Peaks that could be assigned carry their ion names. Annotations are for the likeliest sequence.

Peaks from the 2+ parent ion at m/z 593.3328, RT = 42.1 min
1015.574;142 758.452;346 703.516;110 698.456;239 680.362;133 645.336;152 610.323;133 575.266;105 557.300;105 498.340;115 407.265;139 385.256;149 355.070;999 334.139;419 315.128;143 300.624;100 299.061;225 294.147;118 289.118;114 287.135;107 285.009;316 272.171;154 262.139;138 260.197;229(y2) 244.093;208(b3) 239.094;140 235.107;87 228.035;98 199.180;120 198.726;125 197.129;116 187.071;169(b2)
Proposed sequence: DAGIDRNAILK
Estimated confidence: very likely
Chemical formula: C50H88N16O17
Calculated mass: 1184.6513 Da
Intensity explained: 10%
Bond coverage: 3 of 10
Protein: Probable chaperone protein ClpB 2 (clpB2, Q8KA87)
Residues: 131-141
Organism: Chlorobaculum tepidum
Observed mass: 1184.651 Da

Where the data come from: The sample originates from Chlorobaculum tepidum TLS. Sample details: material: extracellular sulfur globules; time: 20 hours post incubation. The peptides result from digestion with trypsin. For these spectra the fragmentation method was HCD.